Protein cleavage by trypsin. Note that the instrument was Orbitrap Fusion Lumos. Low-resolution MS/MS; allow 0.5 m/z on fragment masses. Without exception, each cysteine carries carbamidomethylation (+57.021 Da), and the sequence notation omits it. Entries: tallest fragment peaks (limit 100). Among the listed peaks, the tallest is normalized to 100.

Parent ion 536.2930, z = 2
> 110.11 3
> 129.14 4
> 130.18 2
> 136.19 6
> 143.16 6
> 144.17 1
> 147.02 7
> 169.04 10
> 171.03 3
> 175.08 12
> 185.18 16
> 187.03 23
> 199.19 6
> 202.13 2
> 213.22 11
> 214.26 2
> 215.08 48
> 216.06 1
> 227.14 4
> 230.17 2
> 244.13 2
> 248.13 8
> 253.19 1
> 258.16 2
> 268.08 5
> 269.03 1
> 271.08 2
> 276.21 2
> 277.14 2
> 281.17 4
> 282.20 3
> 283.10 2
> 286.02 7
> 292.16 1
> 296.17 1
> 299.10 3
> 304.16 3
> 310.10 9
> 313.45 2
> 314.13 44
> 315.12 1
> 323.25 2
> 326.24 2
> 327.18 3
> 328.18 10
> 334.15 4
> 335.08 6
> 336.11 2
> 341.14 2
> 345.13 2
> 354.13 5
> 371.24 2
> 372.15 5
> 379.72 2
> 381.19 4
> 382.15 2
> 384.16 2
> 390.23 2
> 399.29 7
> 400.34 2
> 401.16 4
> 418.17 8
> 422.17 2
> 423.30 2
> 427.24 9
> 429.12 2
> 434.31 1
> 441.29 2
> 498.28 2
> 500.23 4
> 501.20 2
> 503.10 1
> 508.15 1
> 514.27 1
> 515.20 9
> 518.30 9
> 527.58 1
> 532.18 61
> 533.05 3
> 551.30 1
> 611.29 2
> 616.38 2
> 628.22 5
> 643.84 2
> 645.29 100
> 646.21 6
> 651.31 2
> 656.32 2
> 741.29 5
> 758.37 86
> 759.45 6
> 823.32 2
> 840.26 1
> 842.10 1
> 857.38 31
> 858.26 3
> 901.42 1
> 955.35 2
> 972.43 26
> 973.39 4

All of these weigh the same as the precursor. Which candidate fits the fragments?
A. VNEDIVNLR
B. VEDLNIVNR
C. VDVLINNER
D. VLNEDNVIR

The answer is C.

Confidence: secure, 99%
Annotation: 175.08 y1, 187.03 a2, 215.08 b2, 304.16 y2, 314.13 b3, 379.72 y6++, 401.16 y3-NH3, 418.17 y3, 427.24 b4, 515.20 y4-NH3, 532.18 y4, 533.05 y4 iso1, 628.22 y5-NH3, 645.29 y5, 646.21 y5 iso1, 758.37 y6, 759.45 y6 iso1, 857.38 y7, 858.26 y7 iso1, 972.43 y8, 973.39 y8 iso1